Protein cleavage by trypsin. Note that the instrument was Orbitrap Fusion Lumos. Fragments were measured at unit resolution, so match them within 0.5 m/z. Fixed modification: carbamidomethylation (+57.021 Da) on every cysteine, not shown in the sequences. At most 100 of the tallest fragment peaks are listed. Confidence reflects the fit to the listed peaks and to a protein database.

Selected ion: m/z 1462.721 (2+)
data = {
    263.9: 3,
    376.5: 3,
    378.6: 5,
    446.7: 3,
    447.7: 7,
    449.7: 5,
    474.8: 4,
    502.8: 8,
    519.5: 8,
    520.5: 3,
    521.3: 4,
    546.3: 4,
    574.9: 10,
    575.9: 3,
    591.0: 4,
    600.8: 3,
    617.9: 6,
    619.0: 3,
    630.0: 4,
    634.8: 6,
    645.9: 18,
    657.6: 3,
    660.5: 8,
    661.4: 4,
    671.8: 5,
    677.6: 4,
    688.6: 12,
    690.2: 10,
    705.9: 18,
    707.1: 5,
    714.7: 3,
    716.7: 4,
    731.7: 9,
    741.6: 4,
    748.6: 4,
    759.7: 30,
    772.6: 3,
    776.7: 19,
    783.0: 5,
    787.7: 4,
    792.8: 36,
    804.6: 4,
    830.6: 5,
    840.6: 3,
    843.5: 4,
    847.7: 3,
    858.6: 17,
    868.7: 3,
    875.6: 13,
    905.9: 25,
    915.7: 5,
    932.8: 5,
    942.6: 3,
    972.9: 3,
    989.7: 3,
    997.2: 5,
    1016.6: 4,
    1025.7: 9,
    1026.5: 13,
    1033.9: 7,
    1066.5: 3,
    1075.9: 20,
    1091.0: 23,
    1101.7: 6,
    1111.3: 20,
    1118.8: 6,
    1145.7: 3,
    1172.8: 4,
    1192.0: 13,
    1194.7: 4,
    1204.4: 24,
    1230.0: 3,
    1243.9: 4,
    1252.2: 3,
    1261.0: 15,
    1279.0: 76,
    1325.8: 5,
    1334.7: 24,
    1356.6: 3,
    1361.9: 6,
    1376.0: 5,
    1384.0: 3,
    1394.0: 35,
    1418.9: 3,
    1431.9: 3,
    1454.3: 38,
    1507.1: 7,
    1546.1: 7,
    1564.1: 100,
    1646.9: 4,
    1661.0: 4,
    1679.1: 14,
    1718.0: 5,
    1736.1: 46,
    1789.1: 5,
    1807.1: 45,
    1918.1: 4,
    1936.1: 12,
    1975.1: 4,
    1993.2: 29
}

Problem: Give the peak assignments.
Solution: y4 = 446.7, y7 = 792.8, y8 = 905.9, y9 = 1033.9, y10 = 1091.0, y11 = 1192.0, y12 = 1279.0, y13 = 1394.0, y14 = 1507.1, y15 = 1564.1, y16 = 1679.1, y17 = 1736.1, y17++ = 868.7, y18 = 1807.1, y19 = 1936.1, y20 = 1993.2, y20++ = 997.2, y21++ = 1025.7, b5 = 519.5, b7 = 776.7, b8 = 875.6, b9 = 932.8, b10 = 989.7, b11 = 1118.8, b14 = 1361.9, b15 = 1418.9, b17 = 1646.9, y15-H2O = 1546.1, y16-H2O = 1661.0, y17-H2O = 1718.0, y18-H2O = 1789.1, y19-H2O = 1918.1, y20-H2O = 1975.1, b6-NH3 = 688.6, b7-NH3 = 759.7, b8-NH3 = 858.6, b9-NH3 = 915.7, b11-NH3 = 1101.7, b12-NH3 = 1172.8, a6 = 677.6, a7 = 748.6, a8 = 847.7, y25++ or y12-H2O = 1261.0, b5 iso1 = 520.5

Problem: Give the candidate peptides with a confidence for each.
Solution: {"AADFNWAVGGEAGDGIDSTGKIFAQALSR": "probable, 90%"}

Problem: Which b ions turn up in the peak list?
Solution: b5, b7, b8, b9, b10, b11, b14, b15 and b17.

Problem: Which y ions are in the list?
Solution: y4, y7, y8, y9, y10, y11, y12, y13, y14, y15, y16, y17, y18, y19, y20 and y21.

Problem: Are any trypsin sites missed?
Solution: 1, located after K21.